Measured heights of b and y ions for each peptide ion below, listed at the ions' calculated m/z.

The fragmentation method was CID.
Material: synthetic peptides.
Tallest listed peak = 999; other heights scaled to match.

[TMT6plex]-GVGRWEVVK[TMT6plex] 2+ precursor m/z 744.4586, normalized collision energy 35
287.192:90 = b1
300.195:10 = b4²⁺
376.276:999 = y1
386.260:330 = b2
443.282:90 = b3
457.756:160 = b6²⁺
475.344:390 = y2
507.290:100 = b7²⁺
523.321:50 = y6²⁺
551.832:60 = y7²⁺
556.824:220 = b8²⁺
574.413:829 = y3
599.383:400 = b4
601.366:90 = y8²⁺
703.455:210 = y4
785.462:80 = b5
889.534:639 = y5
914.505:809 = b6
1013.573:280 = b7
1045.636:20 = y6
1102.657:170 = y7
1112.641:769 = b8
1201.725:30 = y8

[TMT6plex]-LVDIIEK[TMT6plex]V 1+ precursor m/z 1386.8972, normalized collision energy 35
442.323:30 = b2
475.344:130 = y2
557.350:390 = b3
604.387:130 = y3
670.434:210 = b4
717.471:110 = y4
783.518:260 = b5
830.555:430 = y5
912.560:320 = b6
945.582:160 = y6
1044.650:120 = y7
1269.818:999 = b7

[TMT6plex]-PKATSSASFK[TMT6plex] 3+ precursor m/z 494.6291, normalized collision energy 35
228.163:40 = b2²⁺
262.176:20 = y2²⁺
263.681:50 = b3²⁺
305.692:150 = y3²⁺
314.205:160 = b4²⁺
327.223:20 = b1
357.721:100 = b5²⁺
376.276:649 = y1
384.726:70 = y5²⁺
401.237:150 = b6²⁺
428.242:599 = y6²⁺
436.756:430 = b7²⁺
455.318:200 = b2
478.766:330 = y7²⁺
480.272:470 = b8²⁺
514.285:20 = y8²⁺
523.344:669 = y2
526.355:180 = b3
553.806:160 = b9²⁺
578.332:320 = y9²⁺
610.376:999 = y3
627.403:140 = b4
681.413:180 = y4
714.435:50 = b5
768.445:150 = y5
801.467:20 = b6
855.477:80 = y6
872.504:10 = b7

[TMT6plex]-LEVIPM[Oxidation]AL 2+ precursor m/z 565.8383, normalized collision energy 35
203.139:20 = y2
447.227:819 = y4
472.297:20 = b2
571.365:10 = b3
684.449:999 = b4
928.538:50 = b6
999.575:10 = b7

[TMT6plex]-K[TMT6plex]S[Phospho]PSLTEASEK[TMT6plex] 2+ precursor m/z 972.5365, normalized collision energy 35
376.276:220 = y1
396.719:20 = y5²⁺
447.243:20 = y6²⁺
503.785:20 = y7²⁺
505.318:40 = y2
526.301:10 = b5²⁺
587.428:240 = b1
592.350:100 = y3
641.346:10 = b7²⁺
663.387:220 = y4
676.865:10 = b8²⁺
720.381:20 = b9²⁺
754.426:40 = b2
784.902:90 = b10²⁺
792.430:110 = y5
893.478:210 = y6
938.511:20 = b4
1006.562:60 = y7
1051.595:40 = b5
1093.594:30 = y8
1152.643:30 = b6
1190.647:999 = y9
1281.686:60 = b7
1352.723:50 = b8
1357.645:50 = y10
1568.797:50 = b10

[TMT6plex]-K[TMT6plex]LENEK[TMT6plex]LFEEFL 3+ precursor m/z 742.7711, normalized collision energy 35
279.170:29 = y2
294.218:29 = b1²⁺
350.760:15 = b2²⁺
415.281:88 = b3²⁺
472.302:44 = b4²⁺
537.255:88 = y4
577.837:15 = y7²⁺
587.428:29 = b1
642.358:15 = y8²⁺
684.324:44 = y5
699.379:999 = y9²⁺
700.512:44 = b2
715.453:162 = b6²⁺
771.995:88 = b7²⁺
797.408:29 = y6
845.529:88 = b8²⁺
910.050:206 = b9²⁺
974.572:323 = b10²⁺
1048.106:29 = b11²⁺
1154.666:15 = y7
1397.751:15 = y9

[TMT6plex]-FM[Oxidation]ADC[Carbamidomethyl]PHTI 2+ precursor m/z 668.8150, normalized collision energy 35
233.150:10 = y2
370.208:80 = y3
377.239:20 = b1
407.182:40 = y7²⁺
467.261:60 = y4
480.699:10 = y8²⁺
524.274:20 = b2
552.744:420 = b7²⁺
595.311:100 = b3
603.268:999 = b8²⁺
627.292:539 = y5
710.338:370 = b4
813.356:10 = y7
870.369:230 = b5
967.422:20 = b6
1104.480:30 = b7

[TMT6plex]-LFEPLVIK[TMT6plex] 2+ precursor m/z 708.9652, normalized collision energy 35
343.254:240 = b1
376.276:280 = y1
489.360:280 = y2
490.323:300 = b2
588.428:130 = y3
619.365:899 = b3
701.512:40 = y4
716.418:20 = b4
798.565:999 = y5
829.502:120 = b5
927.608:180 = y6
928.570:310 = b6
1041.655:160 = b7
1074.676:320 = y7

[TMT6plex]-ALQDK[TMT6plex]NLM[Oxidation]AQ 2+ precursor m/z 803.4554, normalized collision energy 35
301.207:60 = b1
365.149:10 = y3
414.291:70 = b2
507.821:30 = b5²⁺
532.784:10 = y7²⁺
542.350:60 = b3
564.843:90 = b6²⁺
592.276:80 = y5
621.385:200 = b7²⁺
653.355:20 = y9²⁺
657.377:490 = b4
694.902:529 = b8²⁺
730.421:999 = b9²⁺
949.534:240 = y6
1014.635:30 = b5
1064.561:40 = y7
1128.678:50 = b6
1192.619:30 = y8
1241.762:50 = b7
1305.703:40 = y9
1388.797:20 = b8

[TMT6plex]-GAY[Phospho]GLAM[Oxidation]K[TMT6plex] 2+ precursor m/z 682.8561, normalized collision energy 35
287.192:350 = b1
358.229:270 = b2
376.276:809 = y1
504.245:20 = y6²⁺
523.311:400 = y2
539.764:80 = y7²⁺
594.348:450 = y3
601.258:420 = b3
658.280:230 = b4
707.432:20 = y4
764.454:230 = y5
771.364:659 = b5
842.401:999 = b6
989.436:470 = b7
1007.483:380 = y6
1078.521:250 = y7

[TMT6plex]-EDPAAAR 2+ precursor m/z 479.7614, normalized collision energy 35
175.119:110 = y1
246.156:10 = y2
300.659:30 = y6²⁺
359.213:60 = b1
388.230:10 = y4
474.240:999 = b2
485.283:829 = y5
600.310:30 = y6
642.330:60 = b4
713.367:90 = b5
784.404:110 = b6